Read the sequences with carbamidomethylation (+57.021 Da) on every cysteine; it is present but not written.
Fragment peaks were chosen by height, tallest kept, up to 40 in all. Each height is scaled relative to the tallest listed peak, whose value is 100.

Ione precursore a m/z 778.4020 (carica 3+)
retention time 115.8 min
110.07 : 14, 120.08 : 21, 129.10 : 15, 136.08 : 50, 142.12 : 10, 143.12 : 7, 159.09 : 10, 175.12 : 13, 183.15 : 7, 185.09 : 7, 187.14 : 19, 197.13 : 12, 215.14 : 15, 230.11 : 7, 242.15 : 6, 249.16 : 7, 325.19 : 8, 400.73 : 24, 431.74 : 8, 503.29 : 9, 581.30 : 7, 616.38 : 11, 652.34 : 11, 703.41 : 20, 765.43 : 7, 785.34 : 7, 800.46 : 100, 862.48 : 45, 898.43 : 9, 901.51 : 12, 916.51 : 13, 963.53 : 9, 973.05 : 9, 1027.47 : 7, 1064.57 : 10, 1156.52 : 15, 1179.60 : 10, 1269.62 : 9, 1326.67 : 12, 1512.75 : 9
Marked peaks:
| m/z | ion |
|---|---|
| 800.46 | y(7)+ |
| 136.08 | immonium Y |
| 400.73 | y(7)++ |
| 120.08 | immonium F |
| 703.41 | y(6)+ |
| 187.14 | a(2)+ |
| 215.14 | b(2)+ |
| 110.07 | immonium H |
| 175.12 | y(1)+ |
| 197.13 | b(2)-H2O+ |
| 1326.67 | y(11)+ |
| 901.51 | y(8)+ |
| 616.38 | y(5)+ |
| 159.09 | immonium W |
| 1179.60 | y(10)+ |
| 1064.57 | y(9)+ |
| 503.29 | y(4)+ |
| 1512.75 | y(12)+ |
| 1269.62 | b(10)+ |
| 325.19 | b(3)-H2O+ |
| 185.09 | int. PS |
| 581.30 | y(10)-H2O++ |
| 230.11 | int. TQ |
| 242.15 | int. QL |
Match: LTQLDLHWFDYTPSLQSLR - 99%
Mods: none
Calculated monoisotopic mass: 2332.1852 Da
Matched intensity: 69%
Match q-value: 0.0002
Organism: Tenebrio molitor
Measured neutral mass: 2332.184 Da

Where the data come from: The sample under study is from Tenebrio molitor. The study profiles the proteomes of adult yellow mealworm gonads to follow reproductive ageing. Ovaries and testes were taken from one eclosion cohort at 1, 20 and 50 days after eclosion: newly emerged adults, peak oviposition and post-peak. Sample details: material: ovary; time: 1 days post-eclosion. The proteins had been digested by trypsin. The measurements used Q Exactive HF as the mass spectrometer and HCD for fragmentation.